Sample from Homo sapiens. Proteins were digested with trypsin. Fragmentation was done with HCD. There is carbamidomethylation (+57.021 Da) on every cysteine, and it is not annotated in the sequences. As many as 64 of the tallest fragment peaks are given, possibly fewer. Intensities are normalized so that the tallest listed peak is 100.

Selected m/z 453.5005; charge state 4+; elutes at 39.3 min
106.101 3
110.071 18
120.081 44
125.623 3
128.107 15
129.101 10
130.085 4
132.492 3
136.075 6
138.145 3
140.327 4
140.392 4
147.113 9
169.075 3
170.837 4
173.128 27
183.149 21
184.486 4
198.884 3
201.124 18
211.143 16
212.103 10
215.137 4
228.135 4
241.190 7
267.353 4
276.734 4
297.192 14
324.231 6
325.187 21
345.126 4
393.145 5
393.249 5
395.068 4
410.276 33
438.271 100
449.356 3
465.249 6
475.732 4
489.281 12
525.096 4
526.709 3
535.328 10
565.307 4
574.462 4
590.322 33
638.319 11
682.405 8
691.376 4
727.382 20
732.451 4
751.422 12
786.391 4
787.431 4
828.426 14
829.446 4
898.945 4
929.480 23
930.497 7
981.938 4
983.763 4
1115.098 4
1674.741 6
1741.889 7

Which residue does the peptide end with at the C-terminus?
That is lysine (K).

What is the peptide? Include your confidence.
PLLGGPFSLTTHTGERK - very high, 99%

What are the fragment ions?
110.071  Imm-H
120.081  Imm-F
129.101  y1-H2O
130.085  y1-NH3
147.113  y1
173.128  int(SL-CO)
183.149  a2
201.124  int(SL)
211.143  b2
212.103  int(GGP)
215.137  int(LT)
228.135  int(LGG)
324.231  b3
325.187  int(LGGP)
410.276  a5
438.271  b5
465.249  y8++
489.281  y4
535.328  b6
565.307  y10++
590.322  y5
682.405  b7
727.382  y6
751.422  b8-H2O
828.426  y7
929.480  y8

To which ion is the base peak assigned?
The signal at m/z 438.271 corresponds to b5, namely the first 5 residues (PLLGG), charge 1+.

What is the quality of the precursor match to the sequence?
Against the calculated m/z of 453.5007, the error is -0.5 ppm.

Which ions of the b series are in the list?
b2, b3, b5, b6 and b7.

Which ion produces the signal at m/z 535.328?
The peak at m/z 535.328 is the ion b6, which here means the first 6 residues (PLLGGP), charge 1+.